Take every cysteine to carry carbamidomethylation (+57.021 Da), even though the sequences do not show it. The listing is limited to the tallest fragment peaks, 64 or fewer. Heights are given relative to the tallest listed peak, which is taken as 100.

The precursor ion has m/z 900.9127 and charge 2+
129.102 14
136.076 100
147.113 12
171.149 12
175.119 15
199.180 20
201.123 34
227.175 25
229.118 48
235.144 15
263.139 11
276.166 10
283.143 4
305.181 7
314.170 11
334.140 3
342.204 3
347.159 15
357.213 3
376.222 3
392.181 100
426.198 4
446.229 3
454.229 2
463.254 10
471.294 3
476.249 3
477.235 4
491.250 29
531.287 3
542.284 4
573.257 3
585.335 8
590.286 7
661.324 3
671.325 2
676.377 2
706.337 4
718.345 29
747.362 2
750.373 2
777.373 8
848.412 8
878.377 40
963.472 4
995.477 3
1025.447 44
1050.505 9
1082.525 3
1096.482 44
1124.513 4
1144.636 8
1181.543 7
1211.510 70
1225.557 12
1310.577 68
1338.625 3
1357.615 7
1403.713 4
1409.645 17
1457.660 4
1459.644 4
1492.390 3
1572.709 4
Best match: N(+0.98)LYVVDAFCGANEATR (confidence 0.98)
Modified residues: deamidation on N1
Chemical formula: C77H117N21O27S
Monoisotopic mass: 1799.8148 Da
Precursor mass error: -2.2 ppm
Bond coverage: 13 of 15
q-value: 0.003
Neutral mass: 1799.811 Da
Order not fixed by the main ion series: N1-L2, E13-A14
Peak annotations: 136.076 imm(Y) | 175.119 y1 | 201.123 a2 | 229.118 b2 | 235.144 int(YV-CO) | 263.139 int(YV) | 276.166 y2 | 314.170 int(VVD) | 334.140 int(DAF) | 376.222 int(LYV) | 392.181 b3 | 463.254 a4 | 476.249 y4 | 477.235 int(YVVD) | 491.250 b4 | 573.257 y5-NH3 | 590.286 y5 | 661.324 y6 | 718.345 y7 | 878.377 y8 | 1025.447 y9 | 1096.482 y10 | 1211.510 y11 | 1310.577 y12 | 1409.645 y13 | 1572.709 y14

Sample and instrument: The protein sample was treated with trypsin for digestion. The instrument used was Q Exactive HF.